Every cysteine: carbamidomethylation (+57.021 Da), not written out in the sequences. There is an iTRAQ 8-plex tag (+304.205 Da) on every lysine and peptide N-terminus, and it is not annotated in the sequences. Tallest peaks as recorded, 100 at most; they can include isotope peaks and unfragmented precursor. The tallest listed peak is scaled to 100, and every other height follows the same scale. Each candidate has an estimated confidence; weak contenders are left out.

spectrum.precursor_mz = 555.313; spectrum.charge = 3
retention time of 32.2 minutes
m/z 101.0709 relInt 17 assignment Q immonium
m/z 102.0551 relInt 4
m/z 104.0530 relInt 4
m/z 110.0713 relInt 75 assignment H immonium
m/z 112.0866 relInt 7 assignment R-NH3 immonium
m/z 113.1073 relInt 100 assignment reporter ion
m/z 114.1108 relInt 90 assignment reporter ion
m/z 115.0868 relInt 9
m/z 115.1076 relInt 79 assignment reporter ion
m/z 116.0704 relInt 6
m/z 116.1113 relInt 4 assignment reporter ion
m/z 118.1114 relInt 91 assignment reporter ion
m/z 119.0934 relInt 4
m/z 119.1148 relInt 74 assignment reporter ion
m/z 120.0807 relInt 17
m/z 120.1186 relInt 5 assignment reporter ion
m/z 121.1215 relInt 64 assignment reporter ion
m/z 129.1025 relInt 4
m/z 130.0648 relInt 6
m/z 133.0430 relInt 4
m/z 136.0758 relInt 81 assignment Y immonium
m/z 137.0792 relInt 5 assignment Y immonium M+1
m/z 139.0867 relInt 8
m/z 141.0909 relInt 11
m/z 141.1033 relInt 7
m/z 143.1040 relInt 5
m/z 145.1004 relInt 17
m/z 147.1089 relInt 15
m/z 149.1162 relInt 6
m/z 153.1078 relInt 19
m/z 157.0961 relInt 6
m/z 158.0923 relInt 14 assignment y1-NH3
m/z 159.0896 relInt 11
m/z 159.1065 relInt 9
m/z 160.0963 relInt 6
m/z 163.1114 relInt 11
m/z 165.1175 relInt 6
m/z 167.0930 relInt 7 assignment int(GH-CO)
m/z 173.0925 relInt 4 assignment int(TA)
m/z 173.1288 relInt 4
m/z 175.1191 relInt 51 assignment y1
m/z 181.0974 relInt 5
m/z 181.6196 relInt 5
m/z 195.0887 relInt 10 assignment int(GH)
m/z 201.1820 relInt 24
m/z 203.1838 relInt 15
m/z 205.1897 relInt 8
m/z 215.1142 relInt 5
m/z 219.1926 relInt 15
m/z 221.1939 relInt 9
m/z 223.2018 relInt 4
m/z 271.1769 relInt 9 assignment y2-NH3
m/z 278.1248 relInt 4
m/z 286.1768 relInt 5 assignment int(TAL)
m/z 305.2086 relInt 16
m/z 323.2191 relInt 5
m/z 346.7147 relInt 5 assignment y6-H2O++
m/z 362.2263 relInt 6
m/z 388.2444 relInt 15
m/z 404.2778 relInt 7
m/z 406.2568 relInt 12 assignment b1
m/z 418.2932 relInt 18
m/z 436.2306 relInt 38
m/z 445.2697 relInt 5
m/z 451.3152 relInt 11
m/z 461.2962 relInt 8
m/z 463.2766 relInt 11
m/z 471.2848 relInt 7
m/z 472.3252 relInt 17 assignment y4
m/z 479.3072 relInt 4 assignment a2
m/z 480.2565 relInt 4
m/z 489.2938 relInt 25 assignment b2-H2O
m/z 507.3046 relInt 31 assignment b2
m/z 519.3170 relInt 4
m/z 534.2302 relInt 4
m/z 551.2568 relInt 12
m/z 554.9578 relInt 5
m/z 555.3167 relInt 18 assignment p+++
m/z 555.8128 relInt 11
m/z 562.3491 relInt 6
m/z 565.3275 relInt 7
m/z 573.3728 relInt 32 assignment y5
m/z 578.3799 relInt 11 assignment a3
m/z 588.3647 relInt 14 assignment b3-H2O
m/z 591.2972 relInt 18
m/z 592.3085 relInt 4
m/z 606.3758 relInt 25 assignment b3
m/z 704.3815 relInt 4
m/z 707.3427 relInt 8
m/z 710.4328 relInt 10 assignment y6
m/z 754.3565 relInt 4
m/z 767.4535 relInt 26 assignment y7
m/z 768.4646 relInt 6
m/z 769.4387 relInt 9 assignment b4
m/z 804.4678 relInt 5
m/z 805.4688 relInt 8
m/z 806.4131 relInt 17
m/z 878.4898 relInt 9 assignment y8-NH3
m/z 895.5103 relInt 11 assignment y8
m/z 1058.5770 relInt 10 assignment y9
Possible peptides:
- TTVYQGHTALLR (confidence 0.90)
Theoretical neutral mass: 1662.9360 Da | Explained intensity: 65% | Backbone bonds with an ion: 9 of 11 | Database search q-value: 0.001 | Protein match: Inactive tyrosine-protein kinase 7 (PTK7, A0A452FAW0) | Taxon: Capra hircus | Neutral mass: 1662.917 Da | Residues the ladder does not order: A9-L11

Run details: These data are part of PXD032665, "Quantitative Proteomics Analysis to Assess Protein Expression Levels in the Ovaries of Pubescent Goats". Species sampled: Capra hircus. Experimental condition: strain: Anhui white goat; material: ovary; itraq mix: prepubertal and pubertal ovaries. The proteins had been digested by trypsin. For these measurements the instrument was Q Exactive HF.